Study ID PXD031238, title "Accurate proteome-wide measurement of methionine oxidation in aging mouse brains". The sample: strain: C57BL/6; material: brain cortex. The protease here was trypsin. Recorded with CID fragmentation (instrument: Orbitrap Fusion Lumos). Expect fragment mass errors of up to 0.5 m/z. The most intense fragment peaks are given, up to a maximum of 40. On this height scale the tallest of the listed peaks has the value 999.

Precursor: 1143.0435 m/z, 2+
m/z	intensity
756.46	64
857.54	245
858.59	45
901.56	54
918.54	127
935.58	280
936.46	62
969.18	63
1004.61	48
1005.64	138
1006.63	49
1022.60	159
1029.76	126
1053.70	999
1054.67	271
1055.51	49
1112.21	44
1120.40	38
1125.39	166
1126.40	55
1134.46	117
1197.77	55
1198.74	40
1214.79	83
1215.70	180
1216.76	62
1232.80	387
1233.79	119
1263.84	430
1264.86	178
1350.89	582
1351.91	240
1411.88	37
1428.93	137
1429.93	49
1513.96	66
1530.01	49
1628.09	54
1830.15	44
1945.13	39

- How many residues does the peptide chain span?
  Residue count: 20.

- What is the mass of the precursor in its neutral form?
  The m/z less the proton mass (1.00728), all multiplied by 2, is 2284.072 Da.

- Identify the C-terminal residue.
  K (lysine).

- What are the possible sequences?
  NILDSDNYSPIPVTSEETYK (0.99)

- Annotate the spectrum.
  756.46 = y6, 857.54 = y7, 858.59 = y7 isotope, 918.54 = b8-NH3, 935.58 = b8, 936.46 = b8 isotope, 1004.61 = b9-H2O, 1005.64 = b9-NH3, 1006.63 = b9-NH3 isotope, 1022.60 = b9, 1029.76 = y18++, 1053.70 = y9, 1054.67 = y9 isotope, 1134.46 = precursor-H2O++, 1214.79 = b11-H2O, 1215.70 = b11-NH3, 1216.76 = b11-NH3 isotope, 1232.80 = b11, 1233.79 = b11 isotope, 1263.84 = y11, 1264.86 = y11 isotope, 1350.89 = y12, 1351.91 = y12 isotope, 1411.88 = b13-NH3, 1428.93 = b13, 1429.93 = b13 isotope, 1513.96 = y13, 1530.01 = b14, 1628.09 = y14, 1830.15 = y16, 1945.13 = y17

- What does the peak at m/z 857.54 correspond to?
  The peak at m/z 857.54 is y7: the last 7 residues (TSEETYK), charge 1+.